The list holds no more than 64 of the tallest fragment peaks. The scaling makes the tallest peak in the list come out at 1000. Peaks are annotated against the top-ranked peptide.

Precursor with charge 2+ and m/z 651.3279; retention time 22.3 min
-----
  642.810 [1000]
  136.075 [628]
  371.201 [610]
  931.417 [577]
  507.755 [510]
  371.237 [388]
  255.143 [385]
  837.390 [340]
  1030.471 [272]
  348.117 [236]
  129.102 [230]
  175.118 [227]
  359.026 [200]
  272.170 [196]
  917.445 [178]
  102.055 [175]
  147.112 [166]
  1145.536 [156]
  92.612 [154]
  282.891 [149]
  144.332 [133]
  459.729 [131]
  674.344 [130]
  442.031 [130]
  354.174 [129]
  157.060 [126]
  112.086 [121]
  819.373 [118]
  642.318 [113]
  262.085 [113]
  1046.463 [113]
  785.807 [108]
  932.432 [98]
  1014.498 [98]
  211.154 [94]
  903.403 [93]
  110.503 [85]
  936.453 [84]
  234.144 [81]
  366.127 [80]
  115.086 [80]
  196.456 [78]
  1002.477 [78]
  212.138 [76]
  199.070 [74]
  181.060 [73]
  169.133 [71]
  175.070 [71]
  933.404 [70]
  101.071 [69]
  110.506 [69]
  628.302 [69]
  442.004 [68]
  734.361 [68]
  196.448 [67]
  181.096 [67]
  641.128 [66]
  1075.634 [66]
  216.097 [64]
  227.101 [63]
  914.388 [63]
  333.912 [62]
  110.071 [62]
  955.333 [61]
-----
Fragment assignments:
- 101.07: Imm-Q
- 102.06: Imm-E
- 112.09: Imm-R-NH3
- 157.06: internal SS-H2O
- 175.07: internal SS
- 175.12: y(1)+
- 255.14: y(2)-NH3+
- 272.17: y(2)+
- 354.17: b(3)-NH3+
- 371.20: b(3)+
- 371.24: y(3)+
- 628.30: b(5)+
- 642.32: precursor-H2O++
- 642.81: precursor-NH3++
- 674.34: y(6)+
- 914.39: b(8)-NH3+
- 931.42: b(8)+
- 1002.48: a(9)+
- 1030.47: b(9)+
- 1046.46: y(9)+
- 1145.54: y(10)+
Proposed sequence: RVDQESSEVPR (very strong, 99%)
Modifications: none
Molecular formula: C52H88N18O21
Theoretical neutral mass: 1300.6371 Da
Error: +3.2 ppm
Matched intensity: 48%
Bond coverage: 7 of 10
Precursor neutral mass: 1300.641 Da

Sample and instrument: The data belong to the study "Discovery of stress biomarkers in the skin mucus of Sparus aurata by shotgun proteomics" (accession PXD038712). The biological source of the sample is Sparus aurata. Experimental condition: material: skin mucus; treatment: hypoxia. The protein sample was treated with trypsin for digestion. Spectra were acquired on Q Exactive.